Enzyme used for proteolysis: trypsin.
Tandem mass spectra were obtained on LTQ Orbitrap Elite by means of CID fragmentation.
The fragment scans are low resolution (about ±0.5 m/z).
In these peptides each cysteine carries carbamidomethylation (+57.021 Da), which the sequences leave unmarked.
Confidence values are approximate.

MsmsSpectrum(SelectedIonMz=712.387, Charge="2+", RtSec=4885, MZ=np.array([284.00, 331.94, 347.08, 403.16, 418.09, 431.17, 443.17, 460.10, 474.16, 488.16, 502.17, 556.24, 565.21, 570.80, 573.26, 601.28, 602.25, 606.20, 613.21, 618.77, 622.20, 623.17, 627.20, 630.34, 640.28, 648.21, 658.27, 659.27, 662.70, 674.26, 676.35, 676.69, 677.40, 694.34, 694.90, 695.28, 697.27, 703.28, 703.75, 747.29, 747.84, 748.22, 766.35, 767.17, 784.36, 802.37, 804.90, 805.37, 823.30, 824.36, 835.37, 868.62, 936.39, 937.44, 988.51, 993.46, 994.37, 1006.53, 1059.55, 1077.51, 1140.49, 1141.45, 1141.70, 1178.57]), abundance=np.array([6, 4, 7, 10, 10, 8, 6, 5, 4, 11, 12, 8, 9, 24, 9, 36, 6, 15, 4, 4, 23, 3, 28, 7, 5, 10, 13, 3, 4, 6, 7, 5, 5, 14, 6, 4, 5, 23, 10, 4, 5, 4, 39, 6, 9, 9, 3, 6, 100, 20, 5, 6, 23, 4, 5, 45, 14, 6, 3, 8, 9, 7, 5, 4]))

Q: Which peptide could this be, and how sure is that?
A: VALFGLGGSGFATAR
Match confidence: firm

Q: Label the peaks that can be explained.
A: 823.30 -> y9, 993.46 -> y11, 766.35 -> y8, 601.28 -> b6, 627.20 -> y13++, 570.80 -> y12++, 936.39 -> y10, 622.20 -> y6, 703.28 -> precursor-H2O++, 824.36 -> y9 iso1, 994.37 -> y11 iso1, 658.27 -> b7, 488.16 -> b5, 418.09 -> y4, 403.16 -> a4, 1140.49 -> y12, 565.21 -> y5, 802.37 -> b9, 573.26 -> a6, 784.36 -> b9-H2O, 1077.51 -> b12, 431.17 -> b4, 630.34 -> a7, 1141.45 -> y12 iso1, 347.08 -> y3, 602.25 -> b6 iso1, 767.17 -> y8 iso1, 805.37 -> y9-H2O, 1006.53 -> b11, 284.00 -> b3, 988.51 -> b11-H2O, 640.28 -> b7-H2O, 697.27 -> b8-H2O, 1178.57 -> b13, 937.44 -> y10 iso1, 623.17 -> y6 iso1, 659.27 -> b7 iso1, 1059.55 -> b12-H2O

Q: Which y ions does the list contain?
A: y3, y4, y5, y6, y8, y9, y10, y11, y12 and y13.